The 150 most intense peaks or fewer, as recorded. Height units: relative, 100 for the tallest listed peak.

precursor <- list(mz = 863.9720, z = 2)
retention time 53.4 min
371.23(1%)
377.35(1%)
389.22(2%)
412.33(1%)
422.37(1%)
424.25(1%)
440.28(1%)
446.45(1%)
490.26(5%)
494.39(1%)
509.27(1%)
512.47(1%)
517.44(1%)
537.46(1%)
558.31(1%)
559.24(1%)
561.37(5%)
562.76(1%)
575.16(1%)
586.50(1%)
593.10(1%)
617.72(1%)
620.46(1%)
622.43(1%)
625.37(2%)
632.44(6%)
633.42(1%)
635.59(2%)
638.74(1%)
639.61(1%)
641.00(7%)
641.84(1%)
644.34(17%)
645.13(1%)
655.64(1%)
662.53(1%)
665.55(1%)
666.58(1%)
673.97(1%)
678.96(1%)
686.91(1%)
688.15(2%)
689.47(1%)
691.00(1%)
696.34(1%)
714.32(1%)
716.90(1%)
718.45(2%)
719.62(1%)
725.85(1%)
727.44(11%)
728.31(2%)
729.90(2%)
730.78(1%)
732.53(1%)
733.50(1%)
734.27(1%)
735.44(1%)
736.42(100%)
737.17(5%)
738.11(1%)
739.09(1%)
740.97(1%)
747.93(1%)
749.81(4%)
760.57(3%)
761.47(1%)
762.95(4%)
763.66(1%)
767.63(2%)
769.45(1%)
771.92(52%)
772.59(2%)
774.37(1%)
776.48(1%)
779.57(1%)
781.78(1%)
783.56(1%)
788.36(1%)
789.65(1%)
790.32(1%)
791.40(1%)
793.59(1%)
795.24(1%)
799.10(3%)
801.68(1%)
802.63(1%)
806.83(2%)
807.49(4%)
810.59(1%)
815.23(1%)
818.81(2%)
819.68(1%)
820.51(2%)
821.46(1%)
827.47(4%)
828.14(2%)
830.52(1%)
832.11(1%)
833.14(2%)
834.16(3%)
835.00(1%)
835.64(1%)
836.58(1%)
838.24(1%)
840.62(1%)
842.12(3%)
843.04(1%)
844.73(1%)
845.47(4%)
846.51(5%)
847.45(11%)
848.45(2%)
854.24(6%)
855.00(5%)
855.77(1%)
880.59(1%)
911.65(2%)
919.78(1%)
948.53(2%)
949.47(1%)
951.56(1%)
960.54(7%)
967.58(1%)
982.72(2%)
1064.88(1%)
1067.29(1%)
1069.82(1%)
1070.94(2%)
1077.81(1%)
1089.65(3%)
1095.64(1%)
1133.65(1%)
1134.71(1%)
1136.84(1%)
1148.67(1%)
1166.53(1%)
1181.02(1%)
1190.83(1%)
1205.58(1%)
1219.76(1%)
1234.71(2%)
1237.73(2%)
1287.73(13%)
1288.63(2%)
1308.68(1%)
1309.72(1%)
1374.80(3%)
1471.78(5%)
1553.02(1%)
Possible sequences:
1) IAAPSPTELSQAATTIR, confident, 99%
Chemical formula: C74H127N21O26
Calculated mass: 1725.9261 Da
Share of listed intensity explained: 59%
Cleavages seen: 12 of 16
Neutral mass: 1725.929 Da
Order not shown by the fragments: P6-T7, T14-R17
Assigned peaks:
y4 490.26
y5 561.37
y6 632.44
y7 760.57
y8 847.45
y9 960.54
y10 1089.65
y12 1287.73
y12++ 644.34
y13 1374.80
y14 1471.78
y14++ 736.42
y15++ 771.92
y16++ 807.49
b13 1237.73
y14-H2O++ 727.44
y15-H2O++ 762.95
y6 isotope 633.42
y7 isotope 761.47
y8 isotope 848.45
y12 isotope 1288.63

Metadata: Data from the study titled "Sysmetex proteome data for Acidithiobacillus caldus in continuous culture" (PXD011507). organism=Acidithiobacillus caldus. Reference proteome of the acidophilic sulfur-oxidising bacterium Acidithiobacillus caldus grown axenically in continuous culture, part of a biomining project studying planktonic and biofilm cells of single and mixed acidophile cultures on chalcopyrite. Conditions of this sample: strain: DSM 8584; genome: GCF_000175575.2; setting: axenic continuous culture, 38 °C; medium: Mackintosh basal salt medium with 5 mM potassium tetrathionate, pH 2.0. enzyme=trypsin. Spectra were acquired by CID fragmentation; the instrument was LTQ Orbitrap Elite. Fragment m/z values are accurate only to about 0.5.